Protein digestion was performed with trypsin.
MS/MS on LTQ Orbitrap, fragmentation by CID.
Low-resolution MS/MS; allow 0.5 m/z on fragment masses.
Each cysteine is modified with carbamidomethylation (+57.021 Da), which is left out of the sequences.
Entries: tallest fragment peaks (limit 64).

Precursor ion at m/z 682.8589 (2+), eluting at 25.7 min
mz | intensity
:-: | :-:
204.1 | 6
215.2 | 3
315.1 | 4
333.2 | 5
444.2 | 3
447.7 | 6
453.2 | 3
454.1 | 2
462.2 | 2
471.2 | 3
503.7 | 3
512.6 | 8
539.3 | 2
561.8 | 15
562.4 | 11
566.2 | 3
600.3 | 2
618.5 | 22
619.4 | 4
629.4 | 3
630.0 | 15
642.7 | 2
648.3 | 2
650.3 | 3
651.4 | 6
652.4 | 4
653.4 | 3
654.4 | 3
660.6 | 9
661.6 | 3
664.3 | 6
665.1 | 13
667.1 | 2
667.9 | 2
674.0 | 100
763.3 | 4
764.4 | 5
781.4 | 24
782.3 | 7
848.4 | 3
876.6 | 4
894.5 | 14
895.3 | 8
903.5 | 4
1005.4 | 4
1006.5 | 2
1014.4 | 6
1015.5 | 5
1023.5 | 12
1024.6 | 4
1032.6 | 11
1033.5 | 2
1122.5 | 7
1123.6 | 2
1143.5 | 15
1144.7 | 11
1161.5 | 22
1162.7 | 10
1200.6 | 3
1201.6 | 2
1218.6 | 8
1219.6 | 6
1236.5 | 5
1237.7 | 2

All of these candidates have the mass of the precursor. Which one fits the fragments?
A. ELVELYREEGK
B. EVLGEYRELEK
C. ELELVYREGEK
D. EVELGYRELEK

Answer: A, ELVELYREEGK. Compare the matched b and y ions: 16 for A, 5 for B, 9 for C and 6 for D.

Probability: 0.99
What each peak is:
204.1	y2
215.2	a2
315.1	y3-18
333.2	y3
444.2	y4-18
453.2	b4-18
462.2	y4
471.2	b4
512.6	y8^2
561.8	y9^2
600.3	y5-18
618.5	y10^2 or y5
674.0	prec-18^2
763.3	y6-18
764.4	y6-17
781.4	y6
782.3	y6+i
894.5	y7
895.3	y7+i
903.5	b7
1005.4	y8-18
1023.5	y8
1024.6	y8+i
1032.6	b8
1033.5	b8+i
1122.5	y9
1123.6	y9+i
1143.5	b9-18
1161.5	b9
1162.7	b9+i
1200.6	b10-18